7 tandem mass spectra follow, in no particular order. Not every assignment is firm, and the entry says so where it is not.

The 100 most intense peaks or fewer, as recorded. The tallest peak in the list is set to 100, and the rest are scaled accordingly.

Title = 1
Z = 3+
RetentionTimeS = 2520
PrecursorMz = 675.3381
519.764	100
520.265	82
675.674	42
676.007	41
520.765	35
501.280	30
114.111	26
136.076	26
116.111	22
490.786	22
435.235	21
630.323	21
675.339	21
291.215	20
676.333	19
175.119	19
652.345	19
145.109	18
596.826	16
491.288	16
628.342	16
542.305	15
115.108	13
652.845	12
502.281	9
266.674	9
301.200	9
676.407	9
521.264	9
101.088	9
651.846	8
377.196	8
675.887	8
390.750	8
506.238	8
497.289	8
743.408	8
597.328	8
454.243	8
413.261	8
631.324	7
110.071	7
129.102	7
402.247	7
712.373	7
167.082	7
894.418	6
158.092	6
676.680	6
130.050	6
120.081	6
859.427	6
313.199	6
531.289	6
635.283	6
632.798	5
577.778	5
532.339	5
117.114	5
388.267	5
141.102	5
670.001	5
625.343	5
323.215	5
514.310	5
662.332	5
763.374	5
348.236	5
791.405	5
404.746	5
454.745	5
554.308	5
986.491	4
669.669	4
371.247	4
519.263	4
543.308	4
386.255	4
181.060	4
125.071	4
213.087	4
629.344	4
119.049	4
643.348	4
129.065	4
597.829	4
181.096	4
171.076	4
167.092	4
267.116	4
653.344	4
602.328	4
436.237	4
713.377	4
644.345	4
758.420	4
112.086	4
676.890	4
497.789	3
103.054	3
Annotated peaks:
  112.086 imm R-NH3
  114.111 reporter ion
  115.108 reporter ion
  116.111 reporter ion
  117.114 reporter ion
  145.109 tag ion
  158.092 y1-NH3
  175.119 y1
  377.196 y3
  386.255 b2
  454.243 y6++
  454.745 y6++ isotope
  501.280 b3
  502.281 b3 isotope
  506.238 y4
  519.764 y7++
  520.265 y7++ isotope
  520.765 y7++ 2nd isotope
  521.264 y7++ 3rd isotope
  531.289 internal-K[+144.1021]EE
  602.328 a4
  630.323 b4
  631.324 b4 isotope
  632.798 y9-NH3++
  635.283 y5
  662.332 internal-MK[+144.1021]EE
  669.669 parent-NH3+++
  670.001 parent-NH3+++ isotope
  675.339 parent+++
  675.674 parent+++ isotope
  676.007 parent+++ 2nd isotope
  743.408 b5
  986.491 b7
Best candidate: [+144.1021]-LQDEIQN[+0.9840]MK[+144.1021]EEMAR (95%)
Modified residues: an iTRAQ 4-plex tag on the N-terminus, deamidation on N7 and an iTRAQ 4-plex tag on K9
Precursor mass error: -1.6 ppm
From protein: Vimentin (VIM, P08670)

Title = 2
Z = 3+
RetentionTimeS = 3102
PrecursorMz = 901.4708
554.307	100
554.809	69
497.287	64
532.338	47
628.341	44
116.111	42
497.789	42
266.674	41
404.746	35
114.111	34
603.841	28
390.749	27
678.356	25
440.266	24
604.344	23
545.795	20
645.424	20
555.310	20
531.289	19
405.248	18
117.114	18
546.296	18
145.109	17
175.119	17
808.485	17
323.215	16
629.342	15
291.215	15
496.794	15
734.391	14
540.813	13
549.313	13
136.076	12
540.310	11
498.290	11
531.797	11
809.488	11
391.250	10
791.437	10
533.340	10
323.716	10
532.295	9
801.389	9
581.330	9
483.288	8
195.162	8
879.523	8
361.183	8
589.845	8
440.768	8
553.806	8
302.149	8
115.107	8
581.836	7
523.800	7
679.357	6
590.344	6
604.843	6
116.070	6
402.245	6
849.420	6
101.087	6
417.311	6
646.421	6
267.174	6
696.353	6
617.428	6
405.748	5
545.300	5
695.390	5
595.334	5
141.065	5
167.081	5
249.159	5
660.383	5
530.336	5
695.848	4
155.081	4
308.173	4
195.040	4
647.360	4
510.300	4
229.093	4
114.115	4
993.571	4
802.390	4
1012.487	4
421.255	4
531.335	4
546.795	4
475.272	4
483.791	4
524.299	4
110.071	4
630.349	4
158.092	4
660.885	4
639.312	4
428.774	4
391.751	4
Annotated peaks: none made
Best candidate: unassigned

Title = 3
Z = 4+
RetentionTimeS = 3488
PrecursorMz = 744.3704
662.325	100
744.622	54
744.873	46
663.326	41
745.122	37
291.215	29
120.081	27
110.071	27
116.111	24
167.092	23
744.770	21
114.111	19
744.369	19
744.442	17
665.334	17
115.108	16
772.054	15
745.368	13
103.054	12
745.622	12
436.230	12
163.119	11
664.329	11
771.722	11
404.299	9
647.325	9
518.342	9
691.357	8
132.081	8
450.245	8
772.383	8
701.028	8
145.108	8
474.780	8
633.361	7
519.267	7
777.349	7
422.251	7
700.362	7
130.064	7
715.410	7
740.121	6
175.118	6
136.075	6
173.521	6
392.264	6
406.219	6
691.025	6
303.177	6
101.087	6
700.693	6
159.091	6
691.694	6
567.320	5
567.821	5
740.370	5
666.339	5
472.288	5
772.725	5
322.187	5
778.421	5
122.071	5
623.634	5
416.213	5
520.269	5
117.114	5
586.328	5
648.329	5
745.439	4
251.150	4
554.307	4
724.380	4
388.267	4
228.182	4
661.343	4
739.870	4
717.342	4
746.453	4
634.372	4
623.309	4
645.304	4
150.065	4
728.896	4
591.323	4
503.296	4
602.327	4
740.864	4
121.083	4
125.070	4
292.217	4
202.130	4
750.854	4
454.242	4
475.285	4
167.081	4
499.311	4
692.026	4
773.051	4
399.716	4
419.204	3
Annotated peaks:
  110.071 imm H
  114.111 reporter ion
  115.108 reporter ion
  116.111 reporter ion
  117.114 reporter ion
  120.081 imm F
  121.083 imm F isotope
  145.108 tag ion
  175.118 y1
  202.130 b1
  251.150 internal-LH
  303.177 b2
  322.187 y2
  416.213 internal-SQLS
  419.204 y3-NH3
  422.251 a3
  436.230 y3
  450.245 b3
  519.267 b4-H2O
  520.269 b4-H2O isotope
  623.309 y13+++
  645.304 y5-NH3
  647.325 b5-H2O
  648.329 b5-H2O isotope
  661.343 internal-C[+57.0215]DK[+144.1021]L
  662.325 y5
  663.326 y5 isotope
  664.329 y5 2nd isotope
  665.334 b5
  666.339 b5 isotope
  700.362 b15+++
  700.693 b15+++ isotope
  701.028 b15+++ 2nd isotope
  739.870 parent-H2O++++
  740.121 parent-NH3++++
  740.370 parent-NH3++++ isotope
  744.369 parent++++
  744.622 parent++++ isotope
  744.873 parent++++ 2nd isotope
  745.122 parent++++ 3rd isotope
  771.722 b17+++
  772.054 b17+++ isotope
  772.383 b17+++ 2nd isotope
  772.725 b17+++ 3rd isotope
  777.349 y6
  778.421 b6
Best candidate: [+144.1021]-GTFSQLSELHC[+57.0215]DK[+144.1021]LH[+57.0215]VDPENFR (30%) / [+144.1021]-GTFSQLSELH[+57.0215]C[+57.0215]DK[+144.1021]LHVDPENFR (30%) / [+144.1021]-GTFSQLSE[+57.0215]LHC[+57.0215]DK[+144.1021]LHVDPENFR (10%) / other (30%)

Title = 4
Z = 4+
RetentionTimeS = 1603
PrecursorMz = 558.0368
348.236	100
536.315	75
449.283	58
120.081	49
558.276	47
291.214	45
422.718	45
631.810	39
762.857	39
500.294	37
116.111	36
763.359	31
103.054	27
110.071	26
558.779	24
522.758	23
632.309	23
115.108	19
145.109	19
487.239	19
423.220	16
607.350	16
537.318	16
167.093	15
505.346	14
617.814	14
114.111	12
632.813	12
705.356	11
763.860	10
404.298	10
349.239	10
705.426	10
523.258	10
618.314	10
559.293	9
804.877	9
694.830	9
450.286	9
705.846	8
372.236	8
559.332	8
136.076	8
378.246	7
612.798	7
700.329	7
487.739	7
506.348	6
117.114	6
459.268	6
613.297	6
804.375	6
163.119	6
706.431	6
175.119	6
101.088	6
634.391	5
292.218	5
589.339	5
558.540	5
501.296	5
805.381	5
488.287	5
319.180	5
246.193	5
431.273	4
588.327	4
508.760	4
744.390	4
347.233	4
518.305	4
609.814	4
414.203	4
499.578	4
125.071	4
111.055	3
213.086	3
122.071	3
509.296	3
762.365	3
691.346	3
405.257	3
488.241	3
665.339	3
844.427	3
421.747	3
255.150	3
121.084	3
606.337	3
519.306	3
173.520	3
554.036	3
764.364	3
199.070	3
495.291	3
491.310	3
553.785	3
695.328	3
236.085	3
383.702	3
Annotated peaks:
  110.071 imm H
  114.111 reporter ion
  115.108 reporter ion
  116.111 reporter ion
  117.114 reporter ion
  120.081 imm F
  121.084 imm F isotope
  136.076 imm Y
  145.109 tag ion
  291.214 y1
  292.218 y1 isotope
  372.236 b2
  404.298 y2
  421.747 y6++
  491.310 a3
  505.346 y3
  506.348 y3 isotope
  553.785 parent-NH3++++
  554.036 parent-NH3++++ isotope
  588.327 b4-H2O
  606.337 b4
  612.798 b9++
  613.297 b9++ isotope
  634.391 y4
  705.426 y5
  706.431 y5 isotope
  762.857 b11++
  763.359 b11++ isotope
  763.860 b11++ 2nd isotope
  764.364 b11++ 3rd isotope
Best candidate: [+144.1021]-LNFSH[+57.0215]GTHEYHAETIK[+144.1021] (45%) / [+144.1021]-LNFSHGTH[+57.0215]EYHAETIK[+144.1021] (30%) / other (25%)

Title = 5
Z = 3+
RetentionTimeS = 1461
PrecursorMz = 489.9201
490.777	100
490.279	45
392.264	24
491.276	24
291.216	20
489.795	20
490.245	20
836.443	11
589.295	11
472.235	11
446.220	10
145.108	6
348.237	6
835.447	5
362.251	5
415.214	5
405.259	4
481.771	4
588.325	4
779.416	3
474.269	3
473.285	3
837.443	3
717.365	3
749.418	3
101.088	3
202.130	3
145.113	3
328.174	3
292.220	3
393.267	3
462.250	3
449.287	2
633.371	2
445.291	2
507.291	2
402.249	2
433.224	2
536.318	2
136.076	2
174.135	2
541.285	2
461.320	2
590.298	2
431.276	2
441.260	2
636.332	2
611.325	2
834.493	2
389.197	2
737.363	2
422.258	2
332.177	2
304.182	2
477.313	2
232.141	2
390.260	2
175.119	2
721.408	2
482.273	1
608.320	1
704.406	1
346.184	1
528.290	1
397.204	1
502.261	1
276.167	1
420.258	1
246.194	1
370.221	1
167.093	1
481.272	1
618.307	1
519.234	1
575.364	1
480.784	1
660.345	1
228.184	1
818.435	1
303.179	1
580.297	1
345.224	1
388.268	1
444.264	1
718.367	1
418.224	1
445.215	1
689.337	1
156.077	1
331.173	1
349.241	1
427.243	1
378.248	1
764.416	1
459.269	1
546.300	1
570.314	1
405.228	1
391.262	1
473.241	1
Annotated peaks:
  136.076 imm Y
  145.108 tag ion
  174.135 a1
  202.130 b1
  291.216 y1
  292.220 y1 isotope
  328.174 b3-H2O
  346.184 b3
  348.237 y2
  349.241 y2 isotope
  405.259 y3
  431.276 a4
  433.224 y9++
  441.260 b4-H2O
  459.269 b4
  528.290 b5-H2O
  546.300 b5
  570.314 y6-H2O
  588.325 y6
  660.345 b7
  717.365 b8
  718.367 b8 isotope
Best candidate: [+144.1021]-GGSISGGGYGS[-18.0106]GGGK[+144.1021] (85%) / other (15%)
Modified residues: an iTRAQ 4-plex tag on the N-terminus, dehydration on S11 and an iTRAQ 4-plex tag on K15
Precursor mass error: +1.9 ppm
From protein: Keratin, type II cytoskeletal 2 epidermal (KRT2, P35908)

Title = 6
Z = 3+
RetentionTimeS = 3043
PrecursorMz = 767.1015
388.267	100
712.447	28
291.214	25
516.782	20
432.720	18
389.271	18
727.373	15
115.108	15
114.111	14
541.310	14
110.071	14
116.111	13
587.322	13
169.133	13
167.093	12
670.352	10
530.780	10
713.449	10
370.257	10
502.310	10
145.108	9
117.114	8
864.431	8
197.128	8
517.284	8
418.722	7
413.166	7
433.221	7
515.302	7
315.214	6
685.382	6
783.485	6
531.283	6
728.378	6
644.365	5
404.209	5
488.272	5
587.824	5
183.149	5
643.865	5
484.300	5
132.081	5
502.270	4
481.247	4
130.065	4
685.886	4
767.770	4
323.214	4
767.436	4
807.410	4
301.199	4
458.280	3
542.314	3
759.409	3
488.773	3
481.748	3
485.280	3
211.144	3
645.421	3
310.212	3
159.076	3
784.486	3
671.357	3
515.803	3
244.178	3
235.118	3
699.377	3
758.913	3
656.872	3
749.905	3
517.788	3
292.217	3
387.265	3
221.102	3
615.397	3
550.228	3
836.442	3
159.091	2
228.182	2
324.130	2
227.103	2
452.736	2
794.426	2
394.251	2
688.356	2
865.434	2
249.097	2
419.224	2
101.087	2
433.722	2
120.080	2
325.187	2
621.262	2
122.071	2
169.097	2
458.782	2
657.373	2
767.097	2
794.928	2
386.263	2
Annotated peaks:
  110.071 imm H
  114.111 reporter ion
  115.108 reporter ion
  116.111 reporter ion
  117.114 reporter ion
  145.108 tag ion
  169.097 internal-AP
  169.133 internal-PV-CO
  183.149 internal-PL-CO
  197.128 internal-PV
  211.144 internal-PL
  227.103 internal-PE
  244.178 b1
  291.214 y1
  292.217 y1 isotope
  310.212 internal-PVL
  315.214 b2
  324.130 internal-EH[+57.0215]
  325.187 internal-PLN
  370.257 y2-H2O
  388.267 y2
  389.271 y2 isotope
  432.720 b6++
  433.221 b6++ isotope
  433.722 b6++ 2nd isotope
  481.247 b7++
  481.748 b7++ isotope
  484.300 y3-H2O
  485.280 y3-NH3
  502.310 y3
  530.780 b8++
  531.283 b8++ isotope
  541.310 b4
  542.314 b4 isotope
  550.228 internal-PEEH[+57.0215]
  587.322 b9++
  587.824 b9++ isotope
  615.397 y4
  643.865 b10++
  644.365 b10++ isotope
  670.352 b5
  671.357 b5 isotope
  685.382 b11-H2O++
  685.886 b11-H2O++ isotope
  712.447 y5
  713.449 y5 isotope
  749.905 b12-H2O++
  758.913 b12++
  759.409 b12++ isotope
  767.097 parent+++
  767.436 parent+++ isotope
  767.770 parent+++ 2nd isotope
  783.485 y6
  784.486 y6 isotope
  794.426 b13++
  794.928 b13++ isotope
  836.442 a6
  864.431 b6
  865.434 b6 isotope
Best candidate: [+144.1021]-VAPEEH[+57.0215]PVLLTEAPLNPK[+144.1021] (45%) / [+144.1021]-VAPEE[+57.0215]HPVLLTEAPLNPK[+144.1021] (30%) / other (25%)

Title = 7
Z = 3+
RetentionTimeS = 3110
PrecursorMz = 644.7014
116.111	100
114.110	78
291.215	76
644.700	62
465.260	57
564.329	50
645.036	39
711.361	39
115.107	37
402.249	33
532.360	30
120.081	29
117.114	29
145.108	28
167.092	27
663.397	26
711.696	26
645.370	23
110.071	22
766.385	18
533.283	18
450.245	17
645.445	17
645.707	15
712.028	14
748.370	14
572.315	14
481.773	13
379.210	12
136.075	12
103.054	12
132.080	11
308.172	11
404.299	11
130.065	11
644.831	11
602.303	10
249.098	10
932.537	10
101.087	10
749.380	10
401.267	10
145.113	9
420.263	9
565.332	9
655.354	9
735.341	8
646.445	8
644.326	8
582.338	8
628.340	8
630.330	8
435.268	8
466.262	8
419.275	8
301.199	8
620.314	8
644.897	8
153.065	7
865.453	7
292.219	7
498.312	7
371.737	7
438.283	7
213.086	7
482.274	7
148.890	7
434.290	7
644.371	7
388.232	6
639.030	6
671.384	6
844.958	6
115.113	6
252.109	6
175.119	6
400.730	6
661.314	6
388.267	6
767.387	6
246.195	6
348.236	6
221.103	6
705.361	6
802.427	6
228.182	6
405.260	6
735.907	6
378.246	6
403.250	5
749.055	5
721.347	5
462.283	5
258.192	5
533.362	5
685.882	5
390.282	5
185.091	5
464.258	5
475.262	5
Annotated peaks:
  110.071 imm H
  114.110 reporter ion
  115.107 reporter ion
  115.113 reporter ion
  116.111 reporter ion
  117.114 reporter ion
  120.081 imm F
  291.215 y1
  292.219 y1 isotope
  402.249 y2-NH3
  403.250 y2-NH3 isotope
  419.275 y2
  420.263 y5++
  434.290 a3
  462.283 b3
  498.312 y7++
  532.360 y3
  533.362 y3 isotope
  639.030 parent-NH3+++
  644.700 parent+++
  645.036 parent+++ isotope
  645.370 parent+++ 2nd isotope
  645.707 parent+++ 3rd isotope
  735.907 y12++
  844.958 y14++
Best candidate: [+144.1021]-VAFTGSTEVGH[+57.0215]LIQK[+144.1021] (35%) / other (65%)

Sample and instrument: The sample was obtained from Homo sapiens. Sample conditions: material: brain vessel tissue; groups in itraq mix: control and three intracranial aneurysm subgroups (pooled). The protease here was trypsin. Recorded with HCD fragmentation (instrument: LTQ Orbitrap).